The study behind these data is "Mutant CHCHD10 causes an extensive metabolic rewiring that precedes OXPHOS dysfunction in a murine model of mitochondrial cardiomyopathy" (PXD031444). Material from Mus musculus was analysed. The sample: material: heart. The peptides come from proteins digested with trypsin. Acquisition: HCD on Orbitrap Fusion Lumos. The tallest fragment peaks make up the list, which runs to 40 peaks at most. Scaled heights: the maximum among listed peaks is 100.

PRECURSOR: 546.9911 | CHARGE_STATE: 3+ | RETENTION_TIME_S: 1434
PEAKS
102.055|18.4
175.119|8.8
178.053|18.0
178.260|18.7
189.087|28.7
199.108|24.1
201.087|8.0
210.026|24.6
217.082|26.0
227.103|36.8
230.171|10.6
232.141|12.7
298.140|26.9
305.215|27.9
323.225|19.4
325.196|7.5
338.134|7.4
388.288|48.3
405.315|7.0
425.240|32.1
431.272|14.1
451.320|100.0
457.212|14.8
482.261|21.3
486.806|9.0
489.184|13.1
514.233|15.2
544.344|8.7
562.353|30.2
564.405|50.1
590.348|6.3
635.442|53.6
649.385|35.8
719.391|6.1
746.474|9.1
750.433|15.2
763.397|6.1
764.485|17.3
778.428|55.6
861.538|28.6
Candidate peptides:
  SEK(tmtpro)EPEAIK(tmtpro), 99%
Elemental formula: C60[13C]14H125N13[15N]4O23
Calculated monoisotopic mass: 1637.9485 Da
Organism: Mus musculus
Residues whose order the peaks leave open: S1-E2
Peak labels:
Imm-E: 102.06
a2: 189.09
internal EP-CO: 199.11
internal EA: 201.09
b2: 217.08
internal EP: 227.10
internal PEA: 298.14
cleaved tag: 305.22
b3(2+): 325.20
y5(2+): 431.27
y1: 451.32
internal EK(tmtpro)-H2O: 544.34
internal EK(tmtpro): 562.35
y2: 564.41
y3: 635.44
b3: 649.39
y4-H2O: 746.47
a4: 750.43
y4: 764.49
b4: 778.43
y5: 861.54